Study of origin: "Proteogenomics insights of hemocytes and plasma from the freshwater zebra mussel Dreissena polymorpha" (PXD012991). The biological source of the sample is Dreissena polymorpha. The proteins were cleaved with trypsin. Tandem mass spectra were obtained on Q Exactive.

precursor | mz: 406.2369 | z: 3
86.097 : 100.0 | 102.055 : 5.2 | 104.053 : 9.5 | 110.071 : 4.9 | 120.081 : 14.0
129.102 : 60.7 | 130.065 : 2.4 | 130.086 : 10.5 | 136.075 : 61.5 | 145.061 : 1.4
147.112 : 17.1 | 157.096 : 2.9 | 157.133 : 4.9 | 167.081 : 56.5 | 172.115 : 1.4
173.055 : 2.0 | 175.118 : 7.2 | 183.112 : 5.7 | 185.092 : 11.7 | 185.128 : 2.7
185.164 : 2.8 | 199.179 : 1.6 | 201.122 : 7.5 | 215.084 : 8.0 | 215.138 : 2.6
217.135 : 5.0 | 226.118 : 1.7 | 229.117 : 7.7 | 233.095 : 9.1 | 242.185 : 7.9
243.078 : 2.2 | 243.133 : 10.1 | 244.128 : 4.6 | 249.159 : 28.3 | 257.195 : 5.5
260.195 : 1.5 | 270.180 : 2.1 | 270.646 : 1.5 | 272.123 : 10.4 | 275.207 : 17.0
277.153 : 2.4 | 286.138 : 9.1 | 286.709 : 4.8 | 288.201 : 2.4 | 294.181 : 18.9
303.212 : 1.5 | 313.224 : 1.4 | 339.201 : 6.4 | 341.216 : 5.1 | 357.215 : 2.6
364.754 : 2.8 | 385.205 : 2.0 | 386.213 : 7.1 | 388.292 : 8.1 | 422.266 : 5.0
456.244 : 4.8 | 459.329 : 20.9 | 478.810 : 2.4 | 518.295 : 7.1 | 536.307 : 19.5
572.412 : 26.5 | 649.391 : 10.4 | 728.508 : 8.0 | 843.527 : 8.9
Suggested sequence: EMLDGVLAIKK 0.99
PTMs: none; Formula: C54H97N13O16S; Mass error: -0.7 ppm; Bond coverage: 8 of 10; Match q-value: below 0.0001; Organism: Dreissena polymorpha; Order not fixed by the main ion series: E1-M2, G5-V6
Fragment matches:
147.112,y1
275.207,y2
388.292,y3
459.329,y4
572.412,y5
286.709,y5^2
728.508,y7
364.754,y7^2
843.527,y8
422.266,y8^2
478.810,y9^2
129.102,y1-18
130.086,y1-17
257.195,y2-18
243.078,b2-18
102.055,a1
233.095,a2
270.180,internal-GVL
272.123,internal-DGV
286.138,internal-LDG
313.224,internal-AIK
341.216,internal-GVLA
385.205,internal-LDGV
86.097,Imm-L/I
104.053,Imm-M